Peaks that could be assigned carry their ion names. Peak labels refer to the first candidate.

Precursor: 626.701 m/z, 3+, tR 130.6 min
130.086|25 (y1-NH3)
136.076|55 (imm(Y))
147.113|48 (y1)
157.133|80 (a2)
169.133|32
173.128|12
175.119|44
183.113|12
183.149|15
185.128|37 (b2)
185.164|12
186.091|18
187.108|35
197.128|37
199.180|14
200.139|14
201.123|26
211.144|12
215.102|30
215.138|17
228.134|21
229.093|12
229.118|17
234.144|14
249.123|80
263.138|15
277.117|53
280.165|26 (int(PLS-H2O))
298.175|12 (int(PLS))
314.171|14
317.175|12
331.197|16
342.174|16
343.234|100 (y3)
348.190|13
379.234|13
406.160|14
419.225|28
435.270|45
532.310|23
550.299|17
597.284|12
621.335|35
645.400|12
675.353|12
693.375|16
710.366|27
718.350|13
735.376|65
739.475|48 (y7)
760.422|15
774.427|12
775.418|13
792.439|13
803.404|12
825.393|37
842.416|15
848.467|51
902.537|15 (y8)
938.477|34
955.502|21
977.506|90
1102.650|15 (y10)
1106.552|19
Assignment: ALLNNLHTVYPLSVPVK
How sure: 0.90
Modified residues: none | Observed mass: 1877.081 Da

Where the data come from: Sample from Schistosoma mansoni. Recorded for this sample: material: male head; time: adult, 45 days after mouse infection; sex: male. Digestion: trypsin.